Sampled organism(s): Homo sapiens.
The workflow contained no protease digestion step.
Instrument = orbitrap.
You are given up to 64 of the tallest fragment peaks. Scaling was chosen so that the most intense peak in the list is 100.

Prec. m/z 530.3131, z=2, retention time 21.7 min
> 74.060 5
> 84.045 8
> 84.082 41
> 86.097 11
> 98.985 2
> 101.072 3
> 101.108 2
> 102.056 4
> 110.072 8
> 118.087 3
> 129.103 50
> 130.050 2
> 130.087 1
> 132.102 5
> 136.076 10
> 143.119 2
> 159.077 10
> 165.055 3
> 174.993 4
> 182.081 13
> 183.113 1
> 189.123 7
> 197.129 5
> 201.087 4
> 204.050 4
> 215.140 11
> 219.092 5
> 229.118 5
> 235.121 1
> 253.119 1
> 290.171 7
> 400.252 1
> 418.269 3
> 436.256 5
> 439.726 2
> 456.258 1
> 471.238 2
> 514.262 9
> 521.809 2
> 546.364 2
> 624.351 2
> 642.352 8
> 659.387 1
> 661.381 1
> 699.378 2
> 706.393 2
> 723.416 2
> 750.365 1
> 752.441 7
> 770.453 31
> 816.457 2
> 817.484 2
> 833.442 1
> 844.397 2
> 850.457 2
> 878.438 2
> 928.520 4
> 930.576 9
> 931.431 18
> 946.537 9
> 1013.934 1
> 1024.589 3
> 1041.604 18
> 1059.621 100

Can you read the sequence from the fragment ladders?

Precursor m/z 530.3131, charge 2+, neutral mass 1058.612 Da.

The y series is read from the C-terminus and starts from water plus a proton (19.018):
y1 132.102: +113.084 = L/I
y2 189.123: +57.021 = G
y3 290.171: +101.048 = T
y4 418.269: +128.098 = K
y5 546.364: +128.095 = K
y6 661.381: +115.017 = D
y7 817.484: +156.103 = R
y8 930.576: +113.092 = L/I
From: last y ion; to: whole peptide (MH+); difference: 129.04 = E

In the b series, reading runs from the N-terminus and begins at a proton (1.007):
b ion 514.262: +513.255 = a stretch of undetermined residues
b ion 642.352: +128.090 = K
b ion 770.453: +128.101 = K
b ion 928.520: +158.067 = perhaps A + S, or G + T (order unknown)
(MH+ - H2O) less the final b ion: 113.09 = L/I

Match: EIRDKKTGL, calculated mass 1058.608 Da. Caveat: nothing in these steps tells L from I.

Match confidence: 99%
Assignments: {"74.060": "immonium T", "84.045": "immonium E-H2O", "84.082": "immonium K-NH3", "86.097": "immonium L/I", "101.108": "immonium K", "102.056": "a1", "132.102": "y1", "189.123": "y2", "215.140": "a2", "290.171": "y3", "400.252": "y4-H2O", "418.269": "y4", "436.256": "b7++", "456.258": "b8-NH3++", "514.262": "b4", "546.364": "y5", "624.351": "b5-H2O", "642.352": "b5", "661.381": "y6", "752.441": "b6-H2O", "770.453": "b6", "817.484": "y7", "928.520": "b8", "930.576": "y8", "1059.621": "prec"}